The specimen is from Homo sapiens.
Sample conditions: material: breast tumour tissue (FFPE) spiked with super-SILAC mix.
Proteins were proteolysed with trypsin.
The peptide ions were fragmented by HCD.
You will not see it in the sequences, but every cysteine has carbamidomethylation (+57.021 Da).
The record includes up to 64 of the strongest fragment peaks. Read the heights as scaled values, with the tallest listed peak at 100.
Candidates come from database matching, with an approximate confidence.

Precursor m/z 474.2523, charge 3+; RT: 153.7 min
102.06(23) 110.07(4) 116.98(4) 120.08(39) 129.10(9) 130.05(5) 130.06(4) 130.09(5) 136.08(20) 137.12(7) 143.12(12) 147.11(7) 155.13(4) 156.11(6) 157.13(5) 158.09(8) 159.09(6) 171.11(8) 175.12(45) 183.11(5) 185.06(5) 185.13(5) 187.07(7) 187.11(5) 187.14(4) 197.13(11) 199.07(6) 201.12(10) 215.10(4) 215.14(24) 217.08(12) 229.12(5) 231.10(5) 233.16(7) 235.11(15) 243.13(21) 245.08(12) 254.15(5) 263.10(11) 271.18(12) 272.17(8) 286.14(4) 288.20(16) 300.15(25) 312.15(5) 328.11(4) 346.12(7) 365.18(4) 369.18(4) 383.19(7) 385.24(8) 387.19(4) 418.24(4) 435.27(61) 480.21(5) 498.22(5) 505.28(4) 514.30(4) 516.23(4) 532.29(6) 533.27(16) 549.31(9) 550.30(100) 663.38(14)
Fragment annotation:
y4 550.30
y3 435.27
y1 175.12
Imm-F 120.08
b3 300.15
a2 215.14
Imm-E 102.06
b2 243.13
y2 288.20
y4-NH3 533.27
N(+0.98)F-CO internal 235.11
y5 663.38
GL-CO internal 143.12
DE internal 245.08
y2-NH3 271.18
TD internal 217.08
N(+0.98)F internal 263.10
IN(+0.98)-CO internal 201.12
y1-NH3 158.09
GL internal 171.11
EG internal 187.07
TDE internal 346.12
TD-H2O internal 199.07
y4-H2O 532.29
IN(+0.98) internal 229.12
y3-NH3 418.24
TDE-H2O internal 328.11
GLTD internal 387.19
What it could be:
1. LEGLTDEIN(+0.98)FLR | confident
Mods: deamidation on N9
Formula: C63H101N15O22
Calculated mass: 1419.7246 Da
Error: +7.4 ppm
Share of listed intensity explained: 71%
Bonds covered: 7 of 11
Species: Homo sapiens